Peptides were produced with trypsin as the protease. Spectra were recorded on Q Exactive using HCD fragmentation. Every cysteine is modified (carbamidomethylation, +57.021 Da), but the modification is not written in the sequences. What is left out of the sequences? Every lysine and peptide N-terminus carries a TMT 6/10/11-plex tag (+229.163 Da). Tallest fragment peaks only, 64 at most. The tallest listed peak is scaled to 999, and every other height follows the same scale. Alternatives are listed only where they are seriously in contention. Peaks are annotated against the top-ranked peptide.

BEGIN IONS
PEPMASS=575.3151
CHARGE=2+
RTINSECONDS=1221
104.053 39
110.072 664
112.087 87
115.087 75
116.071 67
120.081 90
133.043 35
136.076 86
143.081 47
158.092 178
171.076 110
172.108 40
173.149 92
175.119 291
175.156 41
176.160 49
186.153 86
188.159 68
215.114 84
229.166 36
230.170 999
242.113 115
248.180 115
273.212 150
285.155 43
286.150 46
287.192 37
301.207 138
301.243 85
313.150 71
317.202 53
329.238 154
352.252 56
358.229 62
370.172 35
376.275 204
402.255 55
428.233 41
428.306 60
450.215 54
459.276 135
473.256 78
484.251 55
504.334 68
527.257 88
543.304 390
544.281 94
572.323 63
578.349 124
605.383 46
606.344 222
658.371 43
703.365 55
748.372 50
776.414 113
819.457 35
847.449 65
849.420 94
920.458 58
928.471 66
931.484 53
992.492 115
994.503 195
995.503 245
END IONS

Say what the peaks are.
intact tag at 230.17, y_1 at 175.12, b_4 at 606.34, y_1-NH3 at 158.09, a_1 at 273.21, b_1 at 301.21, b_3 at 459.28, a_4 at 578.35, internal-PGS at 242.11, y_6 at 544.28, y_9 at 849.42, F immonium at 120.08, y_6-NH3 at 527.26, R-NH3 immonium at 112.09, y_2-NH3 at 215.11, internal-PGSA at 313.15, b_7 at 847.45, b_2 at 402.26, y_8 at 748.37, y_3-NH3 at 286.15, internal-PGSAG at 370.17, a_7 at 819.46

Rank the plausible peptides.
ATGFPGSAGR - high, 99%

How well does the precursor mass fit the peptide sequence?
Calc. m/z 575.3143, error +1.3 ppm.

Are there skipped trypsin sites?
It has none.